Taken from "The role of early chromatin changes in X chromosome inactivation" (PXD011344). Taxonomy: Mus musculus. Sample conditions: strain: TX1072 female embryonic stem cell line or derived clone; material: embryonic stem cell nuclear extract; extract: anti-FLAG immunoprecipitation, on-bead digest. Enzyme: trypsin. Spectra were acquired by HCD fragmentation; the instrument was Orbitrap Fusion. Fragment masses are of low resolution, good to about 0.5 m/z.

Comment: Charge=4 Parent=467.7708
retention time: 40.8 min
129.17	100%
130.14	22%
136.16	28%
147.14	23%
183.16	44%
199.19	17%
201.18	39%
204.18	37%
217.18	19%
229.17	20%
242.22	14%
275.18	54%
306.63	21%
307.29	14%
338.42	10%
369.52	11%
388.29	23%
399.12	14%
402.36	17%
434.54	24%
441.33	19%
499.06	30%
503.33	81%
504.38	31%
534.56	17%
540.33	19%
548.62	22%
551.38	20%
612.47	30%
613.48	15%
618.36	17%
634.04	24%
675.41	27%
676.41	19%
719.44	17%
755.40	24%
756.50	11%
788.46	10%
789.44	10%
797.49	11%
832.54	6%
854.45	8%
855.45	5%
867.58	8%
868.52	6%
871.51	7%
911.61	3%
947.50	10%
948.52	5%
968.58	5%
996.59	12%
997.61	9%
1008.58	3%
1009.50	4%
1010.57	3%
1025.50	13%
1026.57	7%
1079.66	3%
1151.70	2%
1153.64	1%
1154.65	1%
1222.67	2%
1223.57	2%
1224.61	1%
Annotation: 147.14: y1, 204.18: y2, 275.18: y3, 388.29: y4, 503.33: y5, 242.22: b2, 867.58: b8, 434.54: b8++, 996.59: b9, 499.06: b9++, 548.62: b10++, 634.04: b12++, 797.49: b15++, 129.17: y1-H2O, 755.40: y8-H2O, 854.45: y9-H2O, 788.46: b15-H2O++, 968.58: a9, 504.38: y5 isotope, 756.50: y8-H2O isotope, 997.61: b9 isotope
Top hit: LKAGDRLIEVNGVDLAGK (99%)
Error: +0.7 ppm
Matched intensity: 50%
Bond coverage: 10 of 17
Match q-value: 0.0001
Source protein: Partitioning defective 3 homolog (Pard3, Q99NH2)
Position in protein: 505-522
Taxon: Mus musculus
Neutral mass: 1867.054 Da